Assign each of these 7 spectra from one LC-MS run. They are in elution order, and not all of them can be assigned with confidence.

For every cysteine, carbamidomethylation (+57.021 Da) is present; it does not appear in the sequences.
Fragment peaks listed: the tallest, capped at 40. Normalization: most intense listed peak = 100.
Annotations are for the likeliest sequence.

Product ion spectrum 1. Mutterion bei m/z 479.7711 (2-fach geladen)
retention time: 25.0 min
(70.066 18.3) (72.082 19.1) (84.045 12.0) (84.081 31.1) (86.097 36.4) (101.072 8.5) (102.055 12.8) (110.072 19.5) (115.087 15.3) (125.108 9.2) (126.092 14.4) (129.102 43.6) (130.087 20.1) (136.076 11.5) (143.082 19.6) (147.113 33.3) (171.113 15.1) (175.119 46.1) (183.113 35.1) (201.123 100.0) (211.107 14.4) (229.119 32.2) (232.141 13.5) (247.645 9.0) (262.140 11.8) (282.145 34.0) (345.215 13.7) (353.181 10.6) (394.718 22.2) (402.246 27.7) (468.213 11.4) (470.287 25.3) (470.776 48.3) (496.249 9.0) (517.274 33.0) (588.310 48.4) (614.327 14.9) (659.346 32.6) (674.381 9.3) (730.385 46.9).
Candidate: no confident match

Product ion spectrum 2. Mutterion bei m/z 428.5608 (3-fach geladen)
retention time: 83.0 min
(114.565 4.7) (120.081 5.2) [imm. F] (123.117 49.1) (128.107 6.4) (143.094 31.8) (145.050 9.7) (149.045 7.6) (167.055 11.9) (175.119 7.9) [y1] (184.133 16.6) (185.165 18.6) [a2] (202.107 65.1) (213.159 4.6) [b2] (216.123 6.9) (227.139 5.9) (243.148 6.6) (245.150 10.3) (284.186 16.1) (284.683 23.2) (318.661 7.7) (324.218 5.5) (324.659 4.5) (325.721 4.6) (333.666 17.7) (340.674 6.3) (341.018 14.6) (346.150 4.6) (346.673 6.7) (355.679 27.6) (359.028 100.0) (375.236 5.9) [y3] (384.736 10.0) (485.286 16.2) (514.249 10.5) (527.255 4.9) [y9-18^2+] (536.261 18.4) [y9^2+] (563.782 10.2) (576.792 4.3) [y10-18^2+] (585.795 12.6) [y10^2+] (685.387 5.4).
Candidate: IVFVDPSLTVR plus a calcium ion in place of two protons (+37.947 Da), site not determined, probability 0.40; alternatively none of these, probability 0.60

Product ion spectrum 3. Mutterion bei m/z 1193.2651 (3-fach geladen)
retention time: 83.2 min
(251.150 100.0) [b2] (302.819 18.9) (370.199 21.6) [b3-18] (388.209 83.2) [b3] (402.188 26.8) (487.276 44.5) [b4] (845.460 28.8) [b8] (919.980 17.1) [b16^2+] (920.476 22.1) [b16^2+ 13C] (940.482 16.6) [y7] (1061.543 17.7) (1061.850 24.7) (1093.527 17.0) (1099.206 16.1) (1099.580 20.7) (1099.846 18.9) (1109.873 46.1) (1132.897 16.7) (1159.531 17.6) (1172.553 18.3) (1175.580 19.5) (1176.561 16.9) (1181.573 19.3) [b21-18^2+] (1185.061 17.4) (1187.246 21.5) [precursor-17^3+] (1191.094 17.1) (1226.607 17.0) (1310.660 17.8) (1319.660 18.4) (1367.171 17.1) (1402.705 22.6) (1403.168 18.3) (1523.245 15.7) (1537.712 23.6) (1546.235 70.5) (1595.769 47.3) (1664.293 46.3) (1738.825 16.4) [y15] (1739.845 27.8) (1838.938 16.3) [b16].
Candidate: LHHVSSLAWLDEHTLVTTSHDASVKEWTITY with an M+1 precursor, probability 0.60; alternatively none of these, probability 0.40

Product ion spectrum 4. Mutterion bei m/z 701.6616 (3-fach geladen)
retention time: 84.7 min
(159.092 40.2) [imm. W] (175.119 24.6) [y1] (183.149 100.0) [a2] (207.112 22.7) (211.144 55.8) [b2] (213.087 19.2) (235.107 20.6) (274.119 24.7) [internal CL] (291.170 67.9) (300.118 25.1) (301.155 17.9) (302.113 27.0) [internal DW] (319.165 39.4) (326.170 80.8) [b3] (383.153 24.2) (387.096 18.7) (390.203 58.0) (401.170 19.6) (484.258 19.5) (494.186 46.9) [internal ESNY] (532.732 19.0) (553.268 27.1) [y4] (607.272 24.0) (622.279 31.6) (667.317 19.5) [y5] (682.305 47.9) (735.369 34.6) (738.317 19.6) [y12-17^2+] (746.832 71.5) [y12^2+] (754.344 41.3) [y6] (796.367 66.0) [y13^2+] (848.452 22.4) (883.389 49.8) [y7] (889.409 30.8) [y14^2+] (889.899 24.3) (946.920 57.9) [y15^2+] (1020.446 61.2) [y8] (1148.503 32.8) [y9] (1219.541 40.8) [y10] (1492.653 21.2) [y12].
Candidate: [Delta:H(2)C(2)]-LADWVCLAQHESNYNTR, probability 0.70; alternatively none of these, probability 0.30

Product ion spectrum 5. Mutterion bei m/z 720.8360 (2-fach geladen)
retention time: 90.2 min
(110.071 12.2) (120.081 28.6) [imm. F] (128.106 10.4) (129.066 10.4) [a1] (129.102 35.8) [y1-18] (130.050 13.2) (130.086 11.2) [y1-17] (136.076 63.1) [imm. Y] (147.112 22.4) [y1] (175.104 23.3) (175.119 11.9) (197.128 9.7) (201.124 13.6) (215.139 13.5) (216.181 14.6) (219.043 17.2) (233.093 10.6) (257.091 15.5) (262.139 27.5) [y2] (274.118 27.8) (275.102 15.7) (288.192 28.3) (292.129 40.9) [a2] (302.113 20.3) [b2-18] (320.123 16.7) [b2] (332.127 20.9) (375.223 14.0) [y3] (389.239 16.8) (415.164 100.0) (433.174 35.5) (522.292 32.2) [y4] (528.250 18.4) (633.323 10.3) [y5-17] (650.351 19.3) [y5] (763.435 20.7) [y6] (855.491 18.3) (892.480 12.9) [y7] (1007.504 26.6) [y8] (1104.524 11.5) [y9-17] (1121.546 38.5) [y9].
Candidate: [Acetyl]-NYNDELQFLDK, probability 0.80; alternatively none of these, probability 0.20

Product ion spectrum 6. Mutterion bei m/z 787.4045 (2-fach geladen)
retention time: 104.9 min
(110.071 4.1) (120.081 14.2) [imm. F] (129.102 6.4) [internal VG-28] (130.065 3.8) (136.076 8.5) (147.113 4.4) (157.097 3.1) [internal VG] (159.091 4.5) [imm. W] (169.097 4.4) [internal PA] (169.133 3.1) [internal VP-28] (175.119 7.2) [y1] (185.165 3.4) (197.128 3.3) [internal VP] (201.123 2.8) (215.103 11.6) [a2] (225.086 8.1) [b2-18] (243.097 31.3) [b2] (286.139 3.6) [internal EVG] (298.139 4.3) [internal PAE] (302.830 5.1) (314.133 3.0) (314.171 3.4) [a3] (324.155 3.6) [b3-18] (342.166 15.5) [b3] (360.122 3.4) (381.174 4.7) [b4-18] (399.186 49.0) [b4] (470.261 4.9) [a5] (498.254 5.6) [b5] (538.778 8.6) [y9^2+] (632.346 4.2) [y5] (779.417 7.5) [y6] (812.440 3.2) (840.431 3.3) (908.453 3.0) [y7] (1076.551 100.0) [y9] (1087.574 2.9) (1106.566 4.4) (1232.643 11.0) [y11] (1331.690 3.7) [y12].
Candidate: [Acetyl]-AEVGVPAEFGIWTR, probability 0.85; alternatively none of these, probability 0.15
Mods: acetylation on the N-terminus; Precursor error: +0.5 ppm; Protein match: Filamin-A (Flna, Q8BTM8)

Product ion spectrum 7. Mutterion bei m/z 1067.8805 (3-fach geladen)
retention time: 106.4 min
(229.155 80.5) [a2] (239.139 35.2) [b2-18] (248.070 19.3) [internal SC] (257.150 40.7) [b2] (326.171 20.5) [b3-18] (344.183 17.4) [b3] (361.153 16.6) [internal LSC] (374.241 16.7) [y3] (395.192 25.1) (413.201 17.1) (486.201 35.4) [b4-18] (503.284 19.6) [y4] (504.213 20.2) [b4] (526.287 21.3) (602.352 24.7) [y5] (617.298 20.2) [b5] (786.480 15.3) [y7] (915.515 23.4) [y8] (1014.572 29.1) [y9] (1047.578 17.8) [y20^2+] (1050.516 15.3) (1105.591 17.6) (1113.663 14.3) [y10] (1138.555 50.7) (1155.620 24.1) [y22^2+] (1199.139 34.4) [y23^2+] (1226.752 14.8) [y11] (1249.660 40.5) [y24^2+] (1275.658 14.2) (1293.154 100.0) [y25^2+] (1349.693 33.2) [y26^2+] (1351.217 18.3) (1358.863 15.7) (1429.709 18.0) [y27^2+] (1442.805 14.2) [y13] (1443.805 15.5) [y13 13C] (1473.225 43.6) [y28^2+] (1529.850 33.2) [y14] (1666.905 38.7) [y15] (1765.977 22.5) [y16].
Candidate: [Acetyl]-TLSCLSTSTDAASVVHSTDLVVEAIVENLK, probability 0.90
Mods: acetylation on the N-terminus; Precursor error: +2.3 ppm; Protein match: Hydroxyacyl-coenzyme A dehydrogenase, mitochondrial (Hadh, Q61425)

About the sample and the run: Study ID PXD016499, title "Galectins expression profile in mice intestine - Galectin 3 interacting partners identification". Organism of origin: Mus musculus. Experimental condition: strain: C57BL/6; material: jejunum enterocytes. The peptides come from proteins digested with trypsin. Peptide fragmentation: HCD.